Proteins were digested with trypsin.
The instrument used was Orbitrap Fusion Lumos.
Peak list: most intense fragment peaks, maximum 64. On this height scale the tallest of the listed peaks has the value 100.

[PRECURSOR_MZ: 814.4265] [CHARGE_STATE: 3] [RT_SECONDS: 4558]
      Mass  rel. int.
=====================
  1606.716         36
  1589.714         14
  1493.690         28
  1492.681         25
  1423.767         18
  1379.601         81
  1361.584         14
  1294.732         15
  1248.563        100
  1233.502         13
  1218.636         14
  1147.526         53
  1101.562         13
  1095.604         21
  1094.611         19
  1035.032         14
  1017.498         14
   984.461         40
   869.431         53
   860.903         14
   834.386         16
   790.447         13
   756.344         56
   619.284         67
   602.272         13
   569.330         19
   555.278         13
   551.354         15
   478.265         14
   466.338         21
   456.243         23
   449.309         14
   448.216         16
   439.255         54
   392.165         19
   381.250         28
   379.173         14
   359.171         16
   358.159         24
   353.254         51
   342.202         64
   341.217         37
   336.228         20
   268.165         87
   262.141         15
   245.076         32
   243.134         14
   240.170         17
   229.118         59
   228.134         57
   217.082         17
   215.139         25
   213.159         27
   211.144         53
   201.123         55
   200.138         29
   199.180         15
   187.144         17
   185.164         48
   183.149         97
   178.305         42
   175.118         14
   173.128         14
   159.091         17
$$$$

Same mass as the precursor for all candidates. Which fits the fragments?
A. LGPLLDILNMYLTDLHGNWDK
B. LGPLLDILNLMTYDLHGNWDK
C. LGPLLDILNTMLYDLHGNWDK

Selected: B, LGPLLDILNLMTYDLHGNWDK. Ion types: b and y; matched: 10 for A, 14 for B and 12 for C.

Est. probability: 0.98
Matched peaks:
y10: 1248.56
b3: 268.17
y11: 1379.60
y5: 619.28
internal LLD: 342.20
y6: 756.34
internal PLLD: 439.26
y7: 869.43
y9: 1147.53
a4: 353.25
y8: 984.46
internal ILN: 341.22
y13: 1606.72
b4: 381.25
y12 13C: 1493.69
y12: 1492.68
internal DILN: 456.24
a3: 240.17
immonium W: 159.09
y3: 448.22
b12: 1294.73
y2: 262.14
y13-NH3: 1589.71
y11-H2O: 1361.58